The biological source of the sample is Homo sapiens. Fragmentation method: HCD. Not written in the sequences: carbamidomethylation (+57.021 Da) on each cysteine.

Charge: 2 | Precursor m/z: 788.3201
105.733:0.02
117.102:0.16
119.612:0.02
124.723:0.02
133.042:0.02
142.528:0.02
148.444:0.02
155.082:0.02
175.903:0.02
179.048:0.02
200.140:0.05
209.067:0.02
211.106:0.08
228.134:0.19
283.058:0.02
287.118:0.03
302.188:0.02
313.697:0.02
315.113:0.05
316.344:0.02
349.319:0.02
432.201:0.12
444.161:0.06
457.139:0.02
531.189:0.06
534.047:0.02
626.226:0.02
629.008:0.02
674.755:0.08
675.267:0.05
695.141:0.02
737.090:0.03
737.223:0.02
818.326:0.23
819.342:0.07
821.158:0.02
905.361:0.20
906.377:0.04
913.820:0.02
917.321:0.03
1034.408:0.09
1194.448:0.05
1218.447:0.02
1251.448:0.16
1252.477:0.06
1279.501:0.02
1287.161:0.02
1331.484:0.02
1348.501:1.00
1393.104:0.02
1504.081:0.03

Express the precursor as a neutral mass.
Evaluating 2 × (m/z − 1.00728) gives 1574.626 Da.

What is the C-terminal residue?
Cysteine, C.

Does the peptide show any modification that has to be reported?
No modifications to list.

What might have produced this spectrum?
{"VQPGCESPCEPRC": "99%"}

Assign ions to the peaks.
133.042,Imm-C(cam)
155.082,PG internal
179.048,y1
200.140,a2
211.106,b2-NH3
228.134,b2
315.113,PGC internal
432.201,y3
531.189,PGCES internal
626.226,y10²⁺
674.755,y11²⁺
818.326,y6
905.361,y7
1034.408,y8
1194.448,y9
1251.448,y10
1331.484,y11-NH3
1348.501,y11

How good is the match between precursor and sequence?
The calculated m/z comes out at 788.3211, for an error of -1.2 ppm.